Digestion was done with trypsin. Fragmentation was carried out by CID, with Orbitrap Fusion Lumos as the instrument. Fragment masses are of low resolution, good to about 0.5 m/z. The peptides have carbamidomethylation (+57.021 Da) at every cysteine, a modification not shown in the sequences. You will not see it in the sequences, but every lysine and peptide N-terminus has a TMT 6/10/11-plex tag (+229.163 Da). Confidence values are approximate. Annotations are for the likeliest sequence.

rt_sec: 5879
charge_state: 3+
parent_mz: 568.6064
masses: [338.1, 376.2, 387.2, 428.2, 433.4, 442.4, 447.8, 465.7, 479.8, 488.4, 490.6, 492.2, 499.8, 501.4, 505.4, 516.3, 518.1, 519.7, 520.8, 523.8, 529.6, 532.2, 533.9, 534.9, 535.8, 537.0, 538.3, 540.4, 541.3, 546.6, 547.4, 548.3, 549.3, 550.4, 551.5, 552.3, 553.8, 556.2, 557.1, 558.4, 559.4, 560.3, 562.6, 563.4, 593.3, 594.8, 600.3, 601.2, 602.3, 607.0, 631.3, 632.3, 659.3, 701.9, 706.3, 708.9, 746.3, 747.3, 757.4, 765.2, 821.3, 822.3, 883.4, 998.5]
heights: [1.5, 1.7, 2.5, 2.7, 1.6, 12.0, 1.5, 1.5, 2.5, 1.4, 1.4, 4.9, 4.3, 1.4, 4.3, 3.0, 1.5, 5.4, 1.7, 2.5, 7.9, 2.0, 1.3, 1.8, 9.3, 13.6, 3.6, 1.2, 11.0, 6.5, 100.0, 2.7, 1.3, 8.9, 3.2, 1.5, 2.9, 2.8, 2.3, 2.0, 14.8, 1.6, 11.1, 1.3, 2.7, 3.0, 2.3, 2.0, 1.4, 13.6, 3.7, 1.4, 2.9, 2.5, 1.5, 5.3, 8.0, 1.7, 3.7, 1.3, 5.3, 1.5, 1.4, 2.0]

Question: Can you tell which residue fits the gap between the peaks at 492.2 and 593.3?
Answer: Taking the difference yields 101.1, in agreement with threonine (T), residue mass 101.0.

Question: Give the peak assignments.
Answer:
y3 387.2
y4 516.3
y5 631.3
y6 746.3
y7++ 442.4
y8 998.5
y8++ 499.8
y9++ 556.2
y10++ 607.0
b2 492.2
b3 593.3
b5 821.3
b6++ 479.8
b7++ 537.0
b8++ 594.8
b9++ 659.3
b10++ 708.9
y9-H2O++ 547.4
precursor-H2O+++ 562.6
y5 isotope 632.3
y6 isotope 747.3
b5 isotope 822.3

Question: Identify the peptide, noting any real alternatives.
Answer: M(+15.99)DTIDHDDEVIR [0.99]

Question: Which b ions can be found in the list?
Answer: b2, b3, b5, b6, b7, b8, b9 and b10.

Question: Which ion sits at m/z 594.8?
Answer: For m/z 594.8, the assignment is b8++: the first 8 residues (MDTIDHDD), charge 2+.